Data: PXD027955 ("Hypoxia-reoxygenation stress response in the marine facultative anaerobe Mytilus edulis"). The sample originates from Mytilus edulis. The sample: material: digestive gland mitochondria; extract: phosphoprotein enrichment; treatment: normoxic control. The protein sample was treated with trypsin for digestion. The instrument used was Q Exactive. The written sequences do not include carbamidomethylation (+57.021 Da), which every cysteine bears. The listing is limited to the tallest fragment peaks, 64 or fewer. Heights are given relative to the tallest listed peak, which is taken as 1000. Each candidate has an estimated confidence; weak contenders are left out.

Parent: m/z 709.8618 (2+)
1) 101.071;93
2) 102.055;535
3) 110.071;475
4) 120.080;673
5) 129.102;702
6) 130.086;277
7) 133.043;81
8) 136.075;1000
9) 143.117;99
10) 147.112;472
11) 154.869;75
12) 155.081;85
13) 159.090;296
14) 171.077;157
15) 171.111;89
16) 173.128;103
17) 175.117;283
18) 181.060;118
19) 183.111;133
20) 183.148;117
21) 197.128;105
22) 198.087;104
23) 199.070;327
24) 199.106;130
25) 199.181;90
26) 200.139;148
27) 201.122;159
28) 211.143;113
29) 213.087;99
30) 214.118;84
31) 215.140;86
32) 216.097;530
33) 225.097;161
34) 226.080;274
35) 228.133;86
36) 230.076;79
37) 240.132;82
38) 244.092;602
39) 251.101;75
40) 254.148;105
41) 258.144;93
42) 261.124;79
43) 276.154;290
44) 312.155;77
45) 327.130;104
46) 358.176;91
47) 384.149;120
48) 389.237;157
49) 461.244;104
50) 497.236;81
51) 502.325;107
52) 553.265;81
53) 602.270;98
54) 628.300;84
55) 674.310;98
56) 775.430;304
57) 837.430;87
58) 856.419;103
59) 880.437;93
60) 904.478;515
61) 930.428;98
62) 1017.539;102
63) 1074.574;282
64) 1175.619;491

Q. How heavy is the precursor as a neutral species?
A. The expression (m/z − 1.00728) × 2 evaluates to 1417.709 Da.

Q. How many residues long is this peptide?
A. Residue count: 12.

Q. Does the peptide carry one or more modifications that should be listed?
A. No modifications to list.

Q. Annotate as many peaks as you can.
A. 147.112 -> y1 +K, 276.154 -> y2 +E, 389.237 -> y3 +I, 502.325 -> y4 +I, 775.430 -> y6 +SW, 904.478 -> y7 +E, 1074.574 -> y9 +GI, 1175.619 -> y10 +T, 244.092 -> b2 +NE, 129.102 -> y1-H2O, 130.086 -> y1-NH3, 258.144 -> y2-H2O, 226.080 -> b2-H2O, 327.130 -> b3-H2O, 384.149 -> b4-H2O, 497.236 -> b5-H2O, 216.097 -> a2, 102.055 -> immonium E, 159.090 -> immonium W

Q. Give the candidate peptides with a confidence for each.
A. NETGIESWIIEK 99%

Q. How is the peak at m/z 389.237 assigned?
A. The signal at m/z 389.237 corresponds to y3, namely the last 3 residues (IEK), charge 1+.